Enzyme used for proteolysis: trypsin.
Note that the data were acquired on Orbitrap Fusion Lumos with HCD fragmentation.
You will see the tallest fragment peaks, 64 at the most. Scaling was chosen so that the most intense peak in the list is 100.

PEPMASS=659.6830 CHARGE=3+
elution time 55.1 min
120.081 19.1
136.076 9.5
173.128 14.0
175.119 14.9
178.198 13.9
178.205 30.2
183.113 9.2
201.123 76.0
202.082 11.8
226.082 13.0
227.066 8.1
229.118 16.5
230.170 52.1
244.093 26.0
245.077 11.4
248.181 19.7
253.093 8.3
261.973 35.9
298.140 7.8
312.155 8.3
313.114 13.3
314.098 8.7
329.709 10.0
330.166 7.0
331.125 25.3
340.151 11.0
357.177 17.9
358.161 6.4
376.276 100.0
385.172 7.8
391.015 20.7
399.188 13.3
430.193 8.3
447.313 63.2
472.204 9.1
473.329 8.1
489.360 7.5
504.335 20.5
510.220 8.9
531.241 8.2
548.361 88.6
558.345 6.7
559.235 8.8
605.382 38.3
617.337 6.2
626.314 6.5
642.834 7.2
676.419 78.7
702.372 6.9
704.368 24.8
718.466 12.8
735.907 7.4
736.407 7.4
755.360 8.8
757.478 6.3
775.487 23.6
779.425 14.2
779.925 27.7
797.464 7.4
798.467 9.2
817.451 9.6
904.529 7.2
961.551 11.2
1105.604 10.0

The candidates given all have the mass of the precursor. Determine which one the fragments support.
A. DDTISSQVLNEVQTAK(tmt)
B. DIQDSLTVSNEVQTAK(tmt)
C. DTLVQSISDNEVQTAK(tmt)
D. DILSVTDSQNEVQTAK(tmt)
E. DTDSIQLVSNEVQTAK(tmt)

The peptide is DIQDSLTVSNEVQTAK(tmt) (B). Matches among the b and y ions: 6 for A, 11 for B, 7 for C, 8 for D and 7 for E.

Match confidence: high, 99%
Peaks accounted for:
a2: 201.123
internal SN: 202.082
b2: 229.118
cleaved tag: 230.170
internal QD: 244.093
internal QDS-H2O: 313.114
y4-H2O²⁺: 329.709
internal QDS: 331.125
b3-NH3: 340.151
b3: 357.177
y1: 376.276
internal VSNE: 430.193
y2: 447.313
b4: 472.204
a5: 531.241
y3: 548.361
b5: 559.235
y4: 676.419
b7-H2O: 755.360
y5-H2O: 757.478
y5: 775.487
y6: 904.529
y8: 1105.604